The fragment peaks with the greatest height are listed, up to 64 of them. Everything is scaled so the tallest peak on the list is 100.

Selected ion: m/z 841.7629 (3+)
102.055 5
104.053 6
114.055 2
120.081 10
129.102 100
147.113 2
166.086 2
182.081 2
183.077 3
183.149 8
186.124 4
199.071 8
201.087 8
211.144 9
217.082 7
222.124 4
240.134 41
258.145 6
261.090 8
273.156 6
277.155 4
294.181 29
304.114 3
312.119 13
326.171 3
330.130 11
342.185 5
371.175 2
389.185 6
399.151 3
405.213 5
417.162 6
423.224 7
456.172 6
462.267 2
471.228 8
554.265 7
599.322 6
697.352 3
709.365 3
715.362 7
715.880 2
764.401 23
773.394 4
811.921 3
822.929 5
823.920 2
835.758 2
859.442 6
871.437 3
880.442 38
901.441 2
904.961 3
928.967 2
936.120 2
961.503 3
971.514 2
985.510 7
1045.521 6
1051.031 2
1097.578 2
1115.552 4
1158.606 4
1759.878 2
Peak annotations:
y1 +F: 166.086
y2 +K: 294.181
y3 +E: 423.224
y4 +M: 554.265
y6 +PI: 764.401
y15²⁺: 811.921
y16²⁺ +W: 904.961
y17²⁺ +L: 961.503
y20²⁺ +SGK: 1097.578
b1 +(ac)-A: 114.055
b2 +S: 201.087
b3 +E: 330.130
b4 +S: 417.162
b7 +GKL: 715.362
b8 +W: 901.441
b13²⁺: 709.365
b15²⁺ +GA: 773.394
b16²⁺ +V: 822.929
b17 +D: 1759.878
b17²⁺: 880.442
b18²⁺ +P: 928.967
b19²⁺ +I: 985.510
b20²⁺ +M: 1051.031
b21²⁺ +E: 1115.552
y2-NH3: 277.155
y3-H2O: 405.213
b2-H2O: 183.077
b3-H2O: 312.119
b4-H2O: 399.151
b5-H2O: 456.172
b7-H2O: 697.352
b17-H2O²⁺: 871.437
precursor-H2O³⁺: 835.758
int. PI-CO: 183.149
int. GK: 186.124
int. SE-H2O: 199.071
int. PI: 211.144
int. SE: 217.082
int. EK-H2O: 240.134
int. EK: 258.145
int. ME: 261.090
int. SGK: 273.156
int. SES: 304.114
int. DPI: 326.171
int. PIM: 342.185
int. MEK-H2O: 371.175
int. MEK: 389.185
int. PIME: 471.228
int. PIMEK: 599.322
immonium E: 102.055
immonium M: 104.053
immonium F: 120.081
Proposed peptide: (ac)-ASESGKLWGGRFVGAVDPIMEKF [near certain, 99%]
Mods: acetylation on the N-terminus
Molecular formula: C115H175N29O33S
Monoisotopic mass: 2522.2628 Da
Error: +1.6 ppm
Share of listed intensity explained: 74%
Bond coverage: 16 of 22
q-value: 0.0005
Precursor neutral mass: 2522.267 Da

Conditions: The sample under study is from Mus musculus. Experimental condition: material: liver; strain: C57BL/KS; genotype: Lepr db/+; health: lean control; time: age 15 weeks. Digestion: none; peptides measured without protease treatment. Dissociation method: HCD.